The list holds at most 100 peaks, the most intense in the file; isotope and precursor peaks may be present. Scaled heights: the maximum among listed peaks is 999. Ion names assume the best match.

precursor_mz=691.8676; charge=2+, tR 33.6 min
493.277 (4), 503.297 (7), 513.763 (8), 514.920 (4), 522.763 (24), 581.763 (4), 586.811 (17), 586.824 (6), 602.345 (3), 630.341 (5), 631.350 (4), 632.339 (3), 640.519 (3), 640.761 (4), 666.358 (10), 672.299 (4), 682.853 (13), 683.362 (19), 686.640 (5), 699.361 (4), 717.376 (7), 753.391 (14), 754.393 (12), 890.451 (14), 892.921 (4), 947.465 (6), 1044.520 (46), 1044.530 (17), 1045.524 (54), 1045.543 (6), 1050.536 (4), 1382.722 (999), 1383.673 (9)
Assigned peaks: 503.297 [y5], 666.358 [y6 +Y], 753.391 [y7 +S], 890.451 [y8 +H], 947.465 [y9 +G], 1044.520 [y10 +P], 522.763 [y10++], 586.811 [y11++ +K], 493.277 [b5], 630.341 [b6 +H], 717.376 [b7 +S], 1050.536 [b10 +YAV], 513.763 [y10-H2O++], 699.361 [b7-H2O], 602.345 [a6], 682.853 [parent-H2O++], 1382.722 [parent], 631.350 [b6 isotope], 754.393 [y7 isotope], 1045.524 [y10 isotope]
Putative peptide: [Gln->pyro-Glu]-QVKPGHSYAVSAR (90%)
Molecular formula: C61H95N19O18
Monoisotopic mass: 1381.7102 Da
Error: +7.5 ppm
Cleavages seen: 8 of 12
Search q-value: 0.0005
Neutral mass: 1381.721 Da

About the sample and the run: The digestion used trypsin. The mass spectrometer used for acquisition was timsTOF HT.